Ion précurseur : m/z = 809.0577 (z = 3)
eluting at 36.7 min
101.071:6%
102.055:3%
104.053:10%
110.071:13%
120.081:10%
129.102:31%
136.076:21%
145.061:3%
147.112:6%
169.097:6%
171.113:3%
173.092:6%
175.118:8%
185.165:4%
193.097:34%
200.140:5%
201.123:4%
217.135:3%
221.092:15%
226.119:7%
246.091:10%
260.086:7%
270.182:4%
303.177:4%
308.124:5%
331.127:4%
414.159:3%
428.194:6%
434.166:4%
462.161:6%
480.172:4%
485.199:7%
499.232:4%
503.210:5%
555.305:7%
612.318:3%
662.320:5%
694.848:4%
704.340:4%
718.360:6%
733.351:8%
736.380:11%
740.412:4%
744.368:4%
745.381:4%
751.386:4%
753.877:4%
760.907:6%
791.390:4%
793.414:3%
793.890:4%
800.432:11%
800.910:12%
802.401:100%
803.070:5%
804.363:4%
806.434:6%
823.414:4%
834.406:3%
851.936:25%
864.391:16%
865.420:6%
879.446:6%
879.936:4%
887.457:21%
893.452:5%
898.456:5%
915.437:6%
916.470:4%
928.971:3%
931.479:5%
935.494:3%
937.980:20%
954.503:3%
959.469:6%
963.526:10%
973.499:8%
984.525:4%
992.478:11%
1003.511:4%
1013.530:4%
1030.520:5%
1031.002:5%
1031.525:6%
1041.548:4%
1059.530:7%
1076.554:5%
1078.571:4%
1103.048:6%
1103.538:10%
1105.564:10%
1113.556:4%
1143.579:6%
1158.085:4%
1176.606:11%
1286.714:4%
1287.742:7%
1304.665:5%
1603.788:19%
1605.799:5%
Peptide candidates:
1) GYSGDATAVPAMQALKMATEEGAR (confidence 0.99)
Modified residues: none | Elemental formula: C101H165N29O36S2 | Theoretical neutral mass: 2424.1413 Da | Precursor mass error: +4.1 ppm | Share of listed intensity explained: 56% | Cleavages seen: 19 of 23 | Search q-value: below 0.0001 | Organism: Akkermansia muciniphila | Order taken from the database: G1-Y2, T19-E21, G22-A23
Fragment assignments: immonium Q (101.071), immonium E (102.055), immonium M (104.053), immonium Y (136.076), internal SG (145.061), internal PA (169.097), internal AV (171.113), internal AT (173.092), y1 (175.118), a2 (193.097), b2 (221.092), internal SGD (260.086), y3 (303.177), b3 (308.124), internal SGDA (331.127), internal PAMQ (428.194), b5-H2O (462.161), b5 (480.172), internal PAMQA (499.232), internal PAMQAL (612.318), y6 (662.320), y13(2+) (718.360), y7 (733.351), y14(2+) (753.877), y15-NH3(2+) (793.890), y15(2+) (802.401), b9-H2O (804.363), y16(2+) (851.936), y8 (864.391), y17(2+) (887.457), y18-H2O(2+) (928.971), y18(2+) (937.980), y19(2+) (973.499), y9 (992.478), y20(2+) (1031.002), y21(2+) (1059.530), y22(2+) (1103.048), y10 (1105.564), y11 (1176.606), y12 (1304.665), y15 (1603.788)

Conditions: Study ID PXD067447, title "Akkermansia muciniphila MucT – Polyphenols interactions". The biological source of the sample is Akkermansia muciniphila ATCC BAA-835. Experimental condition: strain: MucT (ATCC BAA-835); material: cells; medium: basal medium; treatment: vehicle control; time: 21 h. Digested with trypsin. Acquisition details: instrument Orbitrap Exploris 480, fragmentation HCD.